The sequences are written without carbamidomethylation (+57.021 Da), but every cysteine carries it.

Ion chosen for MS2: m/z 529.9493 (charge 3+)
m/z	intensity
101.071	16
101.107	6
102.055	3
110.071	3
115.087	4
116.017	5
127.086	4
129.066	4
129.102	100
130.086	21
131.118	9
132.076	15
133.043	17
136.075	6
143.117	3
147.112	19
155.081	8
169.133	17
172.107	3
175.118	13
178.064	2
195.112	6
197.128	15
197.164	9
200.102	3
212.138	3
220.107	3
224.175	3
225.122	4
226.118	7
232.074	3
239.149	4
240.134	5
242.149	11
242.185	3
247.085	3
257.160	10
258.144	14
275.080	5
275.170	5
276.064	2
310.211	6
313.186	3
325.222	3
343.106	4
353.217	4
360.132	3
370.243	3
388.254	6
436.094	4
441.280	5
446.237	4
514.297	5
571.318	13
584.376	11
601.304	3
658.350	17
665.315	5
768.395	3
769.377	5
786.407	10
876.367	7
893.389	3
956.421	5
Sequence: KLQACCDKPVLQK 99%
Explained intensity: 53% | Bond coverage: 9 of 12 | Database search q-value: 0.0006 | Taxon: Rattus norvegicus | Cleavage: one end was not made by the enzyme | Stretches of unproven order: K1-L2, C6-D7, P9-V10
Explained peaks:
* 147.112 = y1
* 275.170 = y2
* 388.254 = y3
* 584.376 = y5
* 242.185 = b2
* 370.243 = b3
* 441.280 = b4
* 601.304 = b5
* 876.367 = b7
* 129.102 = y1-H2O
* 130.086 = y1-NH3
* 257.160 = y2-H2O
* 258.144 = y2-NH3
* 665.315 = y11-NH3^2
* 224.175 = b2-H2O
* 353.217 = b3-NH3
* 212.138 = b4-H2O^2
* 101.107 = a1
* 310.211 = int PVL
* 313.186 = int LQA
* 325.222 = int KPV
* 360.132 = int QAC
* 436.094 = int CCD
* 101.071 = imm(Q)
* 133.043 = imm(C(cam))

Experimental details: The sample is from Rattus norvegicus. Conditions of this sample: method: nanoLC-MS/MS, data-dependent acquisition, label-free. Proteins were digested with trypsin.